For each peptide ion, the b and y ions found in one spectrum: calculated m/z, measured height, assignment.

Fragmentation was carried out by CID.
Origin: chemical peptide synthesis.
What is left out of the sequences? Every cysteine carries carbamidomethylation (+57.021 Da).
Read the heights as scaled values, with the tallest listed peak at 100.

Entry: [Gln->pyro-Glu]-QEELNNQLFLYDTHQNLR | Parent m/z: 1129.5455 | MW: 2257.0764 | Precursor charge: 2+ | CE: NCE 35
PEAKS
370.124=5 = b3|402.246=4 = y3|483.209=7 = b4|530.305=12 = y4|580.296=1 = y9²⁺|597.251=5 = b5|667.363=18 = y5|710.373=2 = y11²⁺|711.294=15 = b6|768.411=68 = y6
774.402=2 = y12²⁺|831.423=7 = y13²⁺|839.353=47 = b7|883.438=69 = y7|888.445=9 = y14²⁺|944.987=7 = y15²⁺|952.437=89 = b8|985.948=1 = b16²⁺|1009.508=4 = y16²⁺|1046.501=92 = y8
1099.505=16 = b9|1159.585=90 = y9|1212.589=5 = b10|1306.654=100 = y10|1375.653=2 = b11|1419.738=41 = y11|1547.797=9 = y12|1661.839=5 = y13|1728.786=5 = b14|1775.882=2 = y14
1856.845=6 = b15|1970.888=3 = b16

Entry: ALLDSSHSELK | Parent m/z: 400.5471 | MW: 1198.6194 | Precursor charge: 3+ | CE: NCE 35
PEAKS
185.128=10 = b2|260.197=2 = y2|451.714=7 = y8²⁺|500.271=1 = b5|508.256=100 = y9²⁺|564.798=3 = y10²⁺

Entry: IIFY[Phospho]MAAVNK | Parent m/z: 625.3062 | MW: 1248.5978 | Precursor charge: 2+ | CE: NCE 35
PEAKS
227.175=21 = b2|261.156=11 = y2|360.224=11 = y3|374.244=6 = b3|431.261=21 = y4|438.688=2 = y7²⁺|502.298=12 = y5|512.222=79 = y8²⁺|568.764=21 = y9²⁺|617.273=7 = b4
633.339=8 = y6|748.314=8 = b5|819.351=15 = b6|876.369=19 = y7|890.388=12 = b7|989.457=25 = b8|1023.437=100 = y8|1103.500=12 = b9|1136.521=2 = y9

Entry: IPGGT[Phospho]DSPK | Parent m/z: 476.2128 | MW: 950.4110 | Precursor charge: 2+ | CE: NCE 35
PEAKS
211.144=3 = b2|244.166=4 = y2|325.187=1 = b4|331.198=6 = y3|371.144=17 = y7²⁺|419.671=100 = y8²⁺|446.225=4 = y4|506.201=1 = b5|621.228=4 = b6|708.260=6 = b7
741.281=11 = y7|838.334=7 = y8

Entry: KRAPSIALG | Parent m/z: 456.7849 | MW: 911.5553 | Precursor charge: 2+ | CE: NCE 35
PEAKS
189.123=7 = y2|260.160=2 = y3|285.203=2 = b2|327.208=5 = b6²⁺|356.240=2 = b3|362.727=28 = b7²⁺|373.245=2 = y4|419.269=100 = b8²⁺|540.325=1 = b5|557.329=1 = y6
653.409=14 = b6|724.446=22 = b7|784.468=1 = y8

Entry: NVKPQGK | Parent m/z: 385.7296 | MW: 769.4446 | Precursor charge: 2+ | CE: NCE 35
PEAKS
147.113=3 = y1|204.134=7 = y2|214.119=21 = b2|215.126=2 = y4²⁺|279.174=4 = y5²⁺|328.708=12 = y6²⁺|332.193=2 = y3|342.214=3 = b3|429.246=64 = y4|557.341=100 = y5
567.325=5 = b5|624.346=3 = b6|656.409=5 = y6

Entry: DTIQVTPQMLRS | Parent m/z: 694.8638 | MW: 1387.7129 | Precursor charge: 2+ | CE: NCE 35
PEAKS
330.166=3 = b3|416.721=2 = y7²⁺|458.225=7 = b4|506.276=3 = y4|530.284=5 = y9²⁺|557.293=38 = b5|586.826=4 = y10²⁺|637.350=2 = y11²⁺|642.342=4 = b11²⁺|658.341=7 = b6
832.435=100 = y7|883.452=4 = b8|931.503=16 = y8|1059.562=9 = y9

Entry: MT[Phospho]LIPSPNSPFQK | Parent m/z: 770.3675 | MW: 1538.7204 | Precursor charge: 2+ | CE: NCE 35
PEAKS
313.062=1 = b2|360.687=2 = y6²⁺|409.214=3 = y7²⁺|422.240=2 = y3|426.146=11 = b3|501.256=3 = y9²⁺|519.293=4 = y4|539.230=33 = b4|557.798=4 = y10²⁺|606.325=3 = y5
614.340=3 = y11²⁺|636.283=3 = b5|704.847=7 = y12²⁺|720.367=5 = y6|723.315=7 = b6|817.420=5 = y7|820.367=2 = b7|904.452=4 = y8|934.410=1 = b8|1001.505=100 = y9
1021.442=2 = b9|1114.589=3 = y10|1118.495=2 = b10|1393.622=1 = b12

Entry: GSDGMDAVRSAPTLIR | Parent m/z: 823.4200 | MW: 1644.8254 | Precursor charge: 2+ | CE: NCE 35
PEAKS
542.335=42 = y10²⁺|599.388=6 = y5|665.369=1 = y12²⁺|670.425=3 = y6|693.880=100 = y13²⁺|751.393=4 = y14²⁺|757.457=8 = y7|794.909=2 = y15²⁺|889.383=2 = b9|1047.452=4 = b11
1144.505=2 = b12|1245.553=1 = b13|1358.637=2 = b14|1471.721=5 = b15

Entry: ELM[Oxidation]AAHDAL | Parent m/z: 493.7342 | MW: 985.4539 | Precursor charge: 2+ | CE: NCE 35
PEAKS
203.139=6 = y2|243.134=3 = b2|318.166=3 = y3|372.671=100 = y7²⁺|390.169=6 = b3|392.668=3 = b7²⁺|428.187=30 = b8²⁺|429.213=7 = y8²⁺|455.225=45 = y4|461.206=8 = b4
526.262=35 = y5|532.244=3 = b5|597.299=69 = y6|669.302=3 = b6|744.334=21 = y7|784.329=1 = b7|855.367=18 = b8

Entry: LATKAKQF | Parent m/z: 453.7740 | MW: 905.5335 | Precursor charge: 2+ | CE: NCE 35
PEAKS
166.086=15 = y1|185.128=37 = b2|207.639=1 = b4²⁺|243.158=2 = b5²⁺|286.176=7 = b3|294.145=18 = y2|361.713=100 = y6²⁺|371.235=43 = b7²⁺|397.232=27 = y7²⁺|414.271=15 = b4
422.240=23 = y3|485.308=8 = b5|493.277=23 = y4|613.403=53 = b6|621.372=16 = y5|722.420=56 = y6|741.462=9 = b7|793.457=9 = y7